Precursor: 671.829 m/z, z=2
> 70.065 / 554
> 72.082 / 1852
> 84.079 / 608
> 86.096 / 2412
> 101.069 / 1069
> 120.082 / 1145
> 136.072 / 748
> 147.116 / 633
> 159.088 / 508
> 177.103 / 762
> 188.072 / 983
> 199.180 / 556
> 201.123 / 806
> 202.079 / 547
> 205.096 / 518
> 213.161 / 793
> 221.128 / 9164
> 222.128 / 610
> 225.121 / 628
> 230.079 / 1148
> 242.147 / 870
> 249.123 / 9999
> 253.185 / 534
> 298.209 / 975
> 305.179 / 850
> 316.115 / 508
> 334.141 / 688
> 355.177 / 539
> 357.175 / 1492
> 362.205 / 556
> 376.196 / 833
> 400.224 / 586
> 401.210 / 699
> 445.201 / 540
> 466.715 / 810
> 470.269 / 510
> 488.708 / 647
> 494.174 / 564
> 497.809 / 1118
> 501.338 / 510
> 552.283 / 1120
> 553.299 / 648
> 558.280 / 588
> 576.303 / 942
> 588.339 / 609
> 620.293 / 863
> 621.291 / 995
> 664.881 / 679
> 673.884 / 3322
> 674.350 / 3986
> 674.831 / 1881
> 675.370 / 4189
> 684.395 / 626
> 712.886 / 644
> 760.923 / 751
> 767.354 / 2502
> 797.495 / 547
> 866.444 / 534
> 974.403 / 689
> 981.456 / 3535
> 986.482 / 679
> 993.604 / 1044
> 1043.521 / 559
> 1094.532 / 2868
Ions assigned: 147.12 -> y1, 305.18 -> y3, 620.29 -> y6, 767.35 -> y7, 981.46 -> y9, 1094.53 -> y10, 249.12 -> b2, 362.21 -> b3, 576.30 -> b5, 221.13 -> a2, 316.12 -> internal DAE, 334.14 -> internal FDA, 72.08 -> immonium V, 84.08 -> immonium K-17, 86.10 -> immonium L/I, 120.08 -> immonium F
Match: TFIDVFDAEASK, fairly high, 90%
PTMs: none
Bonds covered: 6 of 11
Protein: GMP synthase [glutamine-hydrolyzing] (guaA, Q88P21)
Location: 314-325
Taxon: Pseudomonas putida
Measured neutral mass: 1341.643 Da
Stretches of unproven order: T1-F2, D4-V5, D7-E9, A10-S11

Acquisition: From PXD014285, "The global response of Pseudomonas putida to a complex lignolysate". The origin of the sample is Pseudomonas putida KT2440. The sample: strain: KT2440; material: cell pellet; time: 10 hours. Digestion: trypsin. Spectra from 6550 iFunnel Q-TOF LC/MS.